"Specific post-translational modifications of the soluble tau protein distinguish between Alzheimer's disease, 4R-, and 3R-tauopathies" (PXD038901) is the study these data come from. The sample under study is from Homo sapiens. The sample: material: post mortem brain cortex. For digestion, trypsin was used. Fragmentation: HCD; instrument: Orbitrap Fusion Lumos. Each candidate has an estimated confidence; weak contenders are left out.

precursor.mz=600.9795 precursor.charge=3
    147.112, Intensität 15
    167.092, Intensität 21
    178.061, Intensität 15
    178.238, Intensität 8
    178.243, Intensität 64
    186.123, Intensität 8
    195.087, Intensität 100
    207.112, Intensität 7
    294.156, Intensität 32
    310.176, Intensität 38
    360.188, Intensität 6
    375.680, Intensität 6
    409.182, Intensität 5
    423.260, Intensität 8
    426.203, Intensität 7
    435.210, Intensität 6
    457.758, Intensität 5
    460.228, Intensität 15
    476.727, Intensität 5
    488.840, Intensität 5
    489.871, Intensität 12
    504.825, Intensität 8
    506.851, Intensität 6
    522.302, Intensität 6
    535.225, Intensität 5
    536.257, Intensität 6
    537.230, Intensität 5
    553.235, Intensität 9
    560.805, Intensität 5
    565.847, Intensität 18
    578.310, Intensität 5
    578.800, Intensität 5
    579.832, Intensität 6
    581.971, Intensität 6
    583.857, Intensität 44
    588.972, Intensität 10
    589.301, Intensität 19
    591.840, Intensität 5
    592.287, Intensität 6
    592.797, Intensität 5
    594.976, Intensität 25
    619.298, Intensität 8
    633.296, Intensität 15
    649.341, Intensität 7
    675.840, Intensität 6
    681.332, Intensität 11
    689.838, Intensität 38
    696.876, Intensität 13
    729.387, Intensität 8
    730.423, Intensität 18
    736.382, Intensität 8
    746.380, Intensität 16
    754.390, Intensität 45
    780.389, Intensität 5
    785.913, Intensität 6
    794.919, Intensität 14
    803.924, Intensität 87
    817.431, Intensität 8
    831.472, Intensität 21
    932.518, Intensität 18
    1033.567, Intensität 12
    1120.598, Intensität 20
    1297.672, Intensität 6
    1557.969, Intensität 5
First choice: GHVDSGKSTTTGHLIYK 0.99
Modified residues: none; Matched intensity: 65%; Bonds covered: 14 of 16; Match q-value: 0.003; Cleavage: one end was not made by the enzyme
Assignments:
147.112  y1+
167.092  a2+
186.123  int GK
195.087  b2+
294.156  b3+
310.176  y2+
360.188  int SGKS
375.680  b8-H2O++
409.182  b4+
423.260  y3+
426.203  b9-H2O++
435.210  b9++
457.758  y8-H2O++
476.727  b10-H2O++
535.225  b6-H2O+
536.257  b11++
553.235  b6+
560.805  y10++
581.971  y16+++
594.976  precursor-H2O+++
633.296  b13++
681.332  b7+
689.838  b14++
696.876  y13++
730.423  y6+
746.380  b15++
754.390  y14++
794.919  y15-H2O++
803.924  y15++
831.472  y7+
932.518  y8+
1033.567  y9+
1120.598  y10+